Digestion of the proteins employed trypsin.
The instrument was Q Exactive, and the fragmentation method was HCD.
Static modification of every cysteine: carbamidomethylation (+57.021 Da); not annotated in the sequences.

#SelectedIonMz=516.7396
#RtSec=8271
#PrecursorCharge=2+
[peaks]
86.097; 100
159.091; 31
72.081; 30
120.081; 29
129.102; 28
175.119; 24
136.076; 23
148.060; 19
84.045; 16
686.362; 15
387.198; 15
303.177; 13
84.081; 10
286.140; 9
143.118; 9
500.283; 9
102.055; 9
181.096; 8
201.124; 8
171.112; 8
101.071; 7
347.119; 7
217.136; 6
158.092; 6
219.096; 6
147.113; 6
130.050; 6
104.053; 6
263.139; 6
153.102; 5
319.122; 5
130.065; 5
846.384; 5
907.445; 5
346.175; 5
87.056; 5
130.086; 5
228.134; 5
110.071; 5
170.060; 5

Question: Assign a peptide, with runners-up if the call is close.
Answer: WCWIPDR (99%)

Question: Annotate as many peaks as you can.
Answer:
86.097  imm. L/I
159.091  imm. W
175.119  y1
686.362  y5
387.198  y3
500.283  y4
347.119  b2
158.092  y1-NH3
319.122  a2
846.384  y6

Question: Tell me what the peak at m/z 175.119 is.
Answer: mz=175.119; ion=y1; description=the last residue (R), charge 1+

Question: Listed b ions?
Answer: b2.

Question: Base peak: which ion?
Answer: The m/z 86.097 peak is imm. L/I, meaning the immonium ion of leucine or isoleucine.

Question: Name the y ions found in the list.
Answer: y1, y3, y4, y5 and y6.